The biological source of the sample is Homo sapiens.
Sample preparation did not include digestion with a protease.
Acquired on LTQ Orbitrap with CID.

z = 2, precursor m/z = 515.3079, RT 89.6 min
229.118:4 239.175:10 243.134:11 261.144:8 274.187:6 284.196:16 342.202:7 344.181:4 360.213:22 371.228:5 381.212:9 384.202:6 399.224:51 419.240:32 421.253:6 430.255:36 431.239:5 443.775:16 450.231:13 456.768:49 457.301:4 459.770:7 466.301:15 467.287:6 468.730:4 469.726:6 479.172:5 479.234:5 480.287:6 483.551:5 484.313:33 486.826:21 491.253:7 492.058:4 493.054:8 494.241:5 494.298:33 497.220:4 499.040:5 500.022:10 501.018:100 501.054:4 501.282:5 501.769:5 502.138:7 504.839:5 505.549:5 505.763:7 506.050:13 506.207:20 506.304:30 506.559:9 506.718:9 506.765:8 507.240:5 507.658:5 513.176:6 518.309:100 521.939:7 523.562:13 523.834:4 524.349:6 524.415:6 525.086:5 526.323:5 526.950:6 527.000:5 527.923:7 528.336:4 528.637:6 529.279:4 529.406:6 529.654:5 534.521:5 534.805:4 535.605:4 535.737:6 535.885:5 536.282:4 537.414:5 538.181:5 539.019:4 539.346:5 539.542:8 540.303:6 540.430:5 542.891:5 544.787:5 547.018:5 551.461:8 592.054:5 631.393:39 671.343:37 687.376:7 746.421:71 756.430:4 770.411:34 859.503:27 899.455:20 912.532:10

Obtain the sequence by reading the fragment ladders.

The neutral mass of the precursor (m/z 515.3079, 2+) is 1028.601 Da.

The y ladder begins at 19.018 (water plus a proton) and is read from the C-terminus:
y2 274.187: +255.169 = a gap (could be R + V, in either order)
y3 421.253: +147.066 = F
y4 518.309: +97.056 = P
y5 631.393: +113.084 = L/I
y6 746.421: +115.028 = D
y7 859.503: +113.082 = L/I
The last y ion falls 170.11 short of MH+, which corresponds to a gap (could be A + V, or G + L/I, in either order)

The b ions, taken from the N-terminus, build up from a proton (1.007):
b(n) 284.196: +283.189 = a gap of unknown composition
b(n) 399.224: +115.028 = D
b(n) 756.430: +357.206 = a gap of unknown composition
b(n) 912.532: +156.102 = R
From the last b ion up to MH+ less water: 99.07 = V

Result: {170.11}LDLPFRV, incomplete where a mass is shown. Leu and Ile weigh the same, so both are written L.

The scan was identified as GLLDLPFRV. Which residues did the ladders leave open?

Gap 170.11 -> GL (170.106)
Peptide mass: 1028.602 Da (calculated).

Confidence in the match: 0.99
Assignments:
ion	m/z
y2	274.187
y3	421.253
y4	518.309
y5	631.393
y6	746.421
y7	859.503
y7++	430.255
b3	284.196
b4	399.224
b7	756.430
b8	912.532
b8++	456.768
y4-NH3	501.282
b4-H2O	381.212
b5-H2O	494.298
a4	371.228
p-H2O++	506.304
internal-LLD	342.202